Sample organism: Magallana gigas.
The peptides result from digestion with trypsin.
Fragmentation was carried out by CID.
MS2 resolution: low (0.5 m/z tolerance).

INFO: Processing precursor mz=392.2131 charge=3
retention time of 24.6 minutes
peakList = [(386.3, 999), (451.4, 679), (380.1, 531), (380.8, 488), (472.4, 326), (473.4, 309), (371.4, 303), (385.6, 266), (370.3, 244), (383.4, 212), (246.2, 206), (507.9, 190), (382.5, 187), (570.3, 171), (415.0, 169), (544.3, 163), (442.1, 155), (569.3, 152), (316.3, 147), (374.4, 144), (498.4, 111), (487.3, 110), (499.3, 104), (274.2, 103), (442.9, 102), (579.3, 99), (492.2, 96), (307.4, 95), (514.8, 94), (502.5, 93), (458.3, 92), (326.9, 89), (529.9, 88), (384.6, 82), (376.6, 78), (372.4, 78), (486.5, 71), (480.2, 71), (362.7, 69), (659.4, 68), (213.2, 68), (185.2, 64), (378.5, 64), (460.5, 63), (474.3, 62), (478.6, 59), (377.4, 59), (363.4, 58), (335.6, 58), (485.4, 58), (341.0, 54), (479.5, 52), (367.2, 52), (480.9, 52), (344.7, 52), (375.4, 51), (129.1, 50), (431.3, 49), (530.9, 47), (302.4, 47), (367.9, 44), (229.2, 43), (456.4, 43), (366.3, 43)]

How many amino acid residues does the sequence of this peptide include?
A total of 10 residues.

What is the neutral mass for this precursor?
1173.617 Da; that is (m/z − 1.00728) times 3.

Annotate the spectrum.
129.1 -> y1-H2O | 246.2 -> a2 | 274.2 -> b2 | 316.3 -> b5++ | 344.7 -> b6++ | 370.3 -> y3-H2O or b3-H2O | 386.3 -> parent-H2O+++ | 451.4 -> y8++ | 458.3 -> b8++ | 487.3 -> y4 | 507.9 -> y9++ | 514.8 -> b9++ | 544.3 -> y5 | 659.4 -> y6

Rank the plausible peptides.
C(cam)LNKDGVQIK
Posterior probability: 99%

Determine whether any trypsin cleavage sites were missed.
1, on the C-terminal side of K4.

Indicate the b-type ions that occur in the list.
b2, b5, b6, b8 and b9.

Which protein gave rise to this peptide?
Prohibitin (A0A8W8KLG8), residues 81 to 90; number of other genes with the same peptide: 1.

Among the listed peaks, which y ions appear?
y4, y5, y6, y8 and y9.